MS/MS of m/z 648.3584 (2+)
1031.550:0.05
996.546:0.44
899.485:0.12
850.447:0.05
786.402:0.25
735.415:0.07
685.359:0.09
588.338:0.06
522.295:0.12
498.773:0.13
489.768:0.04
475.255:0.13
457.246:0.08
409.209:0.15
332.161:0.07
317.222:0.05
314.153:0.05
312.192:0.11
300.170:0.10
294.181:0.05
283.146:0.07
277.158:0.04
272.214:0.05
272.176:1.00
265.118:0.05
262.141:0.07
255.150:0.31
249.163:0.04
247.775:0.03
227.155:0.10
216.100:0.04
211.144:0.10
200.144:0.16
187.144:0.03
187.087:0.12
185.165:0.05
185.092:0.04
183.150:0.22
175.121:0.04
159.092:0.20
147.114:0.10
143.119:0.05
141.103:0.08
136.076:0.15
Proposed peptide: WIPLTYIFDK - 0.99
Formula: C66H94N12O15 | Calculated monoisotopic mass: 1294.6962 Da | Intensity explained: 72% | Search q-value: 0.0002 | Observed mass: 1294.702 Da | Residues whose order the peaks leave open: W1-I2
Fragment annotation: 147.114 y1 | 262.141 y2 | 409.209 y3 | 522.295 y4 | 685.359 y5 | 786.402 y6 | 899.485 y7 | 996.546 y8 | 498.773 y8++ | 300.170 b2 | 489.768 y8-H2O++ | 272.176 a2 | 183.150 int IP-CO | 211.144 int IP | 249.163 int YI-CO | 265.118 int TY | 277.158 int YI | 294.181 int PLT-H2O | 312.192 int PLT | 475.255 int PLTY | 588.338 int PLTYI | 735.415 int PLTYIF | 136.076 imm(Y) | 159.092 imm(W)

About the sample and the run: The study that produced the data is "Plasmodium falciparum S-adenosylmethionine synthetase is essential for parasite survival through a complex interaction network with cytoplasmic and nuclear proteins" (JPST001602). Conditions of this sample: organism: Plasmodium falciparum; strain: NF54; extract: streptavidin pull-down of biotinylated proteins; method: nanoLC-MS/MS Orbitrap Exploris 480 DDA positive mode. Proteolysis: trypsin. The fragmentation method was HCD.